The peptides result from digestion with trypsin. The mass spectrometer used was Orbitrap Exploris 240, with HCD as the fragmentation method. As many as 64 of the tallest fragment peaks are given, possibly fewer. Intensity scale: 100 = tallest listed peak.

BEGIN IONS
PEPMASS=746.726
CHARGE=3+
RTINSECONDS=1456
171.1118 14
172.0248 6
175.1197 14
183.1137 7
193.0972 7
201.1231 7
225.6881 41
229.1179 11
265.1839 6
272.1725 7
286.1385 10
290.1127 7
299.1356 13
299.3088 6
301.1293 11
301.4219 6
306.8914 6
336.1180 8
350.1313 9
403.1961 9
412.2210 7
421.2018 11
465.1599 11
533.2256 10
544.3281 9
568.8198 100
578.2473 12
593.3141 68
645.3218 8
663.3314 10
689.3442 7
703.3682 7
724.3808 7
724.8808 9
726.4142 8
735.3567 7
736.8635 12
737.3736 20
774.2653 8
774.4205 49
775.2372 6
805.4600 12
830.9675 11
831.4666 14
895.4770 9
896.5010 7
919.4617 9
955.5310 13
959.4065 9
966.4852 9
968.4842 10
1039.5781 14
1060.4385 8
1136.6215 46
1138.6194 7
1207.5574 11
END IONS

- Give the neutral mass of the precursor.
  The m/z less the proton mass (1.00728), all multiplied by 3, is 2237.156 Da.

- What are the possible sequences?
  LDGYELPNSLPPHLVPPSHR
Match confidence: high
Close rivals: n/a

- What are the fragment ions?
  568.8198 [y10++] | 593.3141 [y5] | 774.4205 [y14++] | 1136.6215 [y10] | 1039.5781 [y9] | 831.4666 [y15++ 13C] | 175.1197 [y1] | 299.1356 [int. PNS] | 805.4600 [y7] | 578.2473 [b5] | 465.1599 [int. DGYE] | 830.9675 [y15++] | 229.1179 [b2] | 286.1385 [b3] | 350.1313 [int. GYE] | 895.4770 [y16++] | 336.1180 [int. DGY] | 201.1231 [a2] | 412.2210 [int. LPNS]